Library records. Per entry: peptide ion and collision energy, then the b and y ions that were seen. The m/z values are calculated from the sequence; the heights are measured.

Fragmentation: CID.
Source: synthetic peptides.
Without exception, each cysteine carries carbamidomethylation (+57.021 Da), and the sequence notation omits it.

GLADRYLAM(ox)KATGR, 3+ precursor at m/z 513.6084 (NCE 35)
* 333.188 -> 19 "y3"
* 340.181 -> 12 "y6(2+)"
* 357.177 -> 31 "b4"
* 375.700 -> 12 "y7(2+)"
* 395.216 -> 19 "b7(2+)"
* 404.225 -> 56 "y4"
* 430.735 -> 12 "b8(2+)"
* 504.253 -> 50 "b9(2+)"
* 532.320 -> 31 "y5"
* 568.300 -> 6 "b10(2+)"
* 591.824 -> 19 "y10(2+)"
* 603.819 -> 19 "b11(2+)"
* 649.338 -> 25 "y11(2+)"
* 654.342 -> 12 "b12(2+)"
* 676.341 -> 19 "b6"
* 679.356 -> 12 "y6"
* 684.856 -> 100 "y12(2+)"
* 789.425 -> 12 "b7"
* 860.462 -> 19 "b8"
* 1007.498 -> 6 "b9"

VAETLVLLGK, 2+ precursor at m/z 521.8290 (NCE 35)
* 171.113 -> 26 "b2"
* 204.134 -> 20 "y2"
* 300.155 -> 14 "b3"
* 317.218 -> 29 "y3"
* 401.203 -> 12 "b4"
* 430.302 -> 38 "y4"
* 436.776 -> 9 "y8(2+)"
* 472.295 -> 11 "y9(2+)"
* 514.287 -> 11 "b5"
* 529.371 -> 55 "y5"
* 613.356 -> 18 "b6"
* 642.455 -> 27 "y6"
* 726.440 -> 17 "b7"
* 743.503 -> 48 "y7"
* 839.524 -> 21 "b8"
* 872.545 -> 100 "y8"
* 896.545 -> 5 "b9"
* 943.582 -> 18 "y9"

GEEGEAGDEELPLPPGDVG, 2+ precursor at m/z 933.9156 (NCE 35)
* 444.209 -> 4 "y5"
* 502.178 -> 6 "b5"
* 541.262 -> 90 "y6"
* 573.215 -> 6 "b6"
* 630.237 -> 2 "b7"
* 654.346 -> 2 "y7"
* 745.263 -> 15 "b8"
* 751.398 -> 35 "y8"
* 864.483 -> 34 "y9"
* 874.306 -> 7 "b9"
* 993.525 -> 8 "y10"
* 1003.349 -> 37 "b10"
* 1116.433 -> 30 "b11"
* 1122.568 -> 8 "y11"
* 1213.485 -> 2 "b12"
* 1237.595 -> 2 "y12"
* 1294.616 -> 7 "y13"
* 1326.570 -> 100 "b13"
* 1365.653 -> 14 "y14"
* 1423.622 -> 2 "b14"
* 1551.717 -> 4 "y16"
* 1692.724 -> 4 "b17"